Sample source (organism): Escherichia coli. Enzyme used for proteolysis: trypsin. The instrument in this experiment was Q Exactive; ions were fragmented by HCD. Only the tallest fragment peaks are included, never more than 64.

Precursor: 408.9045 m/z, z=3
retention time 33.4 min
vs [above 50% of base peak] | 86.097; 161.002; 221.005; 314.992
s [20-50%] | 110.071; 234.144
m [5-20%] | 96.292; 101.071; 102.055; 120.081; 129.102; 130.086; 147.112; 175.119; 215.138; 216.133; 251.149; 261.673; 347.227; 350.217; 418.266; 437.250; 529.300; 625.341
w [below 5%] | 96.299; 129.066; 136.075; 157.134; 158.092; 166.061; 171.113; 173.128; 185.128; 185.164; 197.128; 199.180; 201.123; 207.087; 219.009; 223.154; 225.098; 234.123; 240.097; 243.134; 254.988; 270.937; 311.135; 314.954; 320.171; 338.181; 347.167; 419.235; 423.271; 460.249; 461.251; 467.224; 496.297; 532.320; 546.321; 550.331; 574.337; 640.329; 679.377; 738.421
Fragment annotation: 86.097 (immonium L/I); 101.071 (immonium Q); 102.055 (immonium E); 110.071 (immonium H); 129.102 (y1-H2O); 130.086 (y1-NH3); 147.112 (y1); 185.164 (a2); 201.123 (y4-NH3++); 216.133 (y2-H2O); 234.144 (y2); 320.171 (int LHS-H2O); 338.181 (int LHS); 347.227 (y3); 350.217 (b3); 418.266 (y4); 419.235 (b4-H2O); 437.250 (b4); 467.224 (int HSLE); 529.300 (y5-NH3); 532.320 (b5-H2O); 546.321 (y5); 550.331 (b5); 679.377 (b6)
Leading candidate: VLHSLEQALSK
Estimated probability: 0.99
Modified residues: none
Formula: C54H93N15O17
Theoretical neutral mass: 1223.6874 Da
Precursor mass error: +3.5 ppm
Explained intensity: 36%
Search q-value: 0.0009
Protein match: Ribonuclease G (rng, P0A9J2)
Location: 360-370
Taxon: Escherichia coli
Residues the ladder does not order: V1-H3